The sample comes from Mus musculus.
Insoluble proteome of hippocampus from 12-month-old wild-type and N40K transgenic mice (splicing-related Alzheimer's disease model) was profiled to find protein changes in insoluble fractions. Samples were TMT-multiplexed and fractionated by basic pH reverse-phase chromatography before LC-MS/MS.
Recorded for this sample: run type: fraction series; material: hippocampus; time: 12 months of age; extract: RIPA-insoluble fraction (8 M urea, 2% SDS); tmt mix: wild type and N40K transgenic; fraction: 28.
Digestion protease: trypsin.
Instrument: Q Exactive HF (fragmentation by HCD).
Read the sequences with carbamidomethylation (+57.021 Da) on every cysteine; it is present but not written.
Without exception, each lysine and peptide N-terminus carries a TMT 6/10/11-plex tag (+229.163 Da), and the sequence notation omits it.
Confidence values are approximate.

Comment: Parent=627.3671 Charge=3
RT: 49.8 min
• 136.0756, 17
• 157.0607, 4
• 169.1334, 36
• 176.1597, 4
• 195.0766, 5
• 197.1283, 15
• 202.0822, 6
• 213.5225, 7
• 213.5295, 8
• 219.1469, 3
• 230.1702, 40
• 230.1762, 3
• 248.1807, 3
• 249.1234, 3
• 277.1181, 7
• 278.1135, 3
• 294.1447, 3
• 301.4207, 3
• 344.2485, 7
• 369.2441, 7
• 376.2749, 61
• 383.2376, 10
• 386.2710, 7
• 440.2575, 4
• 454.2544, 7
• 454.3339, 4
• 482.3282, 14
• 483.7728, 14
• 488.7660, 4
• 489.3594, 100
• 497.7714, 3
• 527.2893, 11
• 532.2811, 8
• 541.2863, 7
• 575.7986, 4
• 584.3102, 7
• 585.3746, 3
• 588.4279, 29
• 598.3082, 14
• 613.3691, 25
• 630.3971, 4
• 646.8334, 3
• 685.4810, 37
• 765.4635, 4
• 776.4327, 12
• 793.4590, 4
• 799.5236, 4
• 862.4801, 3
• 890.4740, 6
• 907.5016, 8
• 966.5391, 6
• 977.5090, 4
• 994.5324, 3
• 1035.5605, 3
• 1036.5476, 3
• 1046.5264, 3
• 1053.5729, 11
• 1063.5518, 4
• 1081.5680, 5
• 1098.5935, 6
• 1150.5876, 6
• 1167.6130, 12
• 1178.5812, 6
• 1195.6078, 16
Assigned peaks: y(1) 376.27 | y(2) 489.36 | y(3) 588.43 | y(4) 685.48 | y(5) 799.52 | b(1) 386.27 | b(3) 630.40 | b(4) 793.46 | b(5) 907.50 | b(5)²⁺ 454.25 | b(6) 994.53 | b(6)²⁺ 497.77 | b(7) 1081.57 | b(7)²⁺ 541.29 | b(8) 1195.61 | b(8)²⁺ 598.31 | b(9)²⁺ 646.83 | b(2)-NH3 482.33 | b(3)-NH3 613.37 | b(4)-NH3 776.43 | b(5)-NH3 890.47 | b(6)-NH3 977.51 | b(6)-H2O²⁺ 488.77 | b(7)-H2O 1063.55 | b(7)-H2O²⁺ 532.28 | b(8)-NH3 1178.58 | a(4) 765.46 | a(6) 966.54 | a(7) 1053.57 | a(8) 1167.61 | int. PV-CO 169.13 | int. PV 197.13 | int. NS 202.08 | int. YN 278.11 | imm Y 136.08 | whole tag 230.17
Putative IDs:
* RLMYNSSNPVLK (prob. 99%)
Mods: only the fixed ones | Monoisotopic mass: 1879.0755 Da | Mass error: +2.1 ppm | Bonds covered: 10 of 11 | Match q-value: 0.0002 | Species: Mus musculus | Neutral mass: 1879.079 Da | Order taken from the database: L2-M3